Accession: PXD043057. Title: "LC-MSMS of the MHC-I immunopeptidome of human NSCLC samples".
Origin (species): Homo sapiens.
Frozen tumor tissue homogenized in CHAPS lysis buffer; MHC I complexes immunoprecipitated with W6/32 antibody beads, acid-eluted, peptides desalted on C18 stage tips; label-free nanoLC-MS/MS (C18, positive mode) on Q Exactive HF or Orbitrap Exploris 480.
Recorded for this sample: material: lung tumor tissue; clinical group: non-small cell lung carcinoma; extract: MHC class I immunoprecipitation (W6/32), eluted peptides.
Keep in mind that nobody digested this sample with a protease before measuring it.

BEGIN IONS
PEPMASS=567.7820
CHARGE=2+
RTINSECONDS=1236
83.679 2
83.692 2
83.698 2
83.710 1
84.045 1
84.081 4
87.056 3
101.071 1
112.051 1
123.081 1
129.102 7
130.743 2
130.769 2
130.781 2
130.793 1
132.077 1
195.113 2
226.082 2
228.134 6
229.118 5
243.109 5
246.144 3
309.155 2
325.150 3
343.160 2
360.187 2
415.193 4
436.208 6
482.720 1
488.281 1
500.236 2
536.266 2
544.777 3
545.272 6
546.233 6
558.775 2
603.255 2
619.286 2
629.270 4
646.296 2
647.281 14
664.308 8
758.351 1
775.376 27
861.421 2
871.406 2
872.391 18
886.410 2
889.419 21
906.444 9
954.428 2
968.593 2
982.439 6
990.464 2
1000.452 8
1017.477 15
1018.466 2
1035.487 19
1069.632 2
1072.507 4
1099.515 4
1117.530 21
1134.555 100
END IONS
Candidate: REEMTKNQV (0.99)
Share of listed intensity explained: 65%
Cleavages seen: 6 of 8
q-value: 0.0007
Order not fixed by the main ion series: R1-E3
Peak assignments: 84.045 = imm. E-18 | 84.081 = imm. K-17 | 87.056 = imm. N | 101.071 = imm. Q | 228.134 = y2-18 | 229.118 = y2-17 | 246.144 = y2 | 343.160 = y3-17 | 360.187 = y3 | 415.193 = b3 | 436.208 = b7-18^2 | 488.281 = y4 | 500.236 = b8-18^2 | 546.233 = b4 | 558.775 = prec-18^2 | 619.286 = a5 | 629.270 = b5-18 | 647.281 = b5 | 758.351 = b6-17 | 775.376 = b6 | 861.421 = a7 | 871.406 = b7-18 | 872.391 = b7-17 | 889.419 = b7 | 1000.452 = b8-17 | 1017.477 = b8 | 1134.555 = prec